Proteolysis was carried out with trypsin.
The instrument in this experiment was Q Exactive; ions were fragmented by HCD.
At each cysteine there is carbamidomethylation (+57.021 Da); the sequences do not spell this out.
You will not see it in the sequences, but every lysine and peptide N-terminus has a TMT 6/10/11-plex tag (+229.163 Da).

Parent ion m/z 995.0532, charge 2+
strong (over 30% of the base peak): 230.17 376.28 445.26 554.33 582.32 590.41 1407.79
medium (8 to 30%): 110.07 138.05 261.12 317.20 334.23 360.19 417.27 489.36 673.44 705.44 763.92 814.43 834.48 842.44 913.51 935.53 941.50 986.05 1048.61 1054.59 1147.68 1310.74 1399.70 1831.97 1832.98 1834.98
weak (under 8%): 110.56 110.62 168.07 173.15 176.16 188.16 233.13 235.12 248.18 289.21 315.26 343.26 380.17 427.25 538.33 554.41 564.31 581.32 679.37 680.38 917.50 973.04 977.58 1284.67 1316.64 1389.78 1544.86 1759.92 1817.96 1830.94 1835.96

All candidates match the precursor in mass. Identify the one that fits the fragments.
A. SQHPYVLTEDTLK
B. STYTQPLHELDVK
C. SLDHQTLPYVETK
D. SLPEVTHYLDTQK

Option: A; peptide: SQHPYVLTEDTLK. Matched b and y ions by option: 20 for A, 2 for B, 4 for C and 2 for D.

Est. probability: 99%
What each peak is:
b3: 582.32
b2: 445.26
tag ion: 230.17
y10: 1407.79
a3: 554.33
y3: 590.41
y1: 376.28
y7: 1048.61
a2: 417.27
b1: 317.20
y6: 935.53
y2: 489.36
b6: 941.50
b5: 842.44
y4: 705.44
y5: 834.48
internal PY: 261.12
y8: 1147.68
imm. H: 110.07
b10: 1399.70
internal PYV: 360.19
a6: 913.51
y9: 1310.74
p-H2O^2+: 986.05
y11-H2O^2+: 763.92
b7: 1054.59
y10-H2O: 1389.78
b2-H2O: 427.25
a1: 289.21
internal PY-CO: 233.13
internal HP: 235.12
y11: 1544.86
b9: 1284.67
b3-H2O: 564.31
b4: 679.37